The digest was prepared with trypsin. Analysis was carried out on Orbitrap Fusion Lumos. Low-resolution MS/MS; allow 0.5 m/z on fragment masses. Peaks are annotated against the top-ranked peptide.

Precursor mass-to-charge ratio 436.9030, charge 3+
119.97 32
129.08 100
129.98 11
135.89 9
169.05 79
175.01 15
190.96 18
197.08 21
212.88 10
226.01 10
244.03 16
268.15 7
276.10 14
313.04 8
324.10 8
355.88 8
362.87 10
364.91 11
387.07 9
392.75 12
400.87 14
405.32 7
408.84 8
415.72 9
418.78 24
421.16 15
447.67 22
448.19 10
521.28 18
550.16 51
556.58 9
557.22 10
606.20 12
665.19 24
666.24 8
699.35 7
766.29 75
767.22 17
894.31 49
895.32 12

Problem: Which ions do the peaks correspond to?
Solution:
169.05 a2
766.29 y6
550.16 y4
894.31 y7
119.97 Imm-F
665.19 y5
447.67 y7++
197.08 b2
521.28 y8++
767.22 y6 iso1
421.16 y3
175.01 y1
606.20 y10++
895.32 y7 iso1
557.22 y9++
666.24 y5 iso1
324.10 y5-H2O++
268.15 b3

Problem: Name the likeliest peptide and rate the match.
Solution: {"PVAFKTDEFVR": "firm"}

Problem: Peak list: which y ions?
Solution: y1, y3, y4, y5, y6, y7, y8, y9 and y10.

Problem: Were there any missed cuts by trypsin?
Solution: 1, located after K5.

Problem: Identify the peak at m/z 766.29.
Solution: Assignment for m/z 766.29: y6, i.e. the last 6 residues (TDEFVR), charge 1+.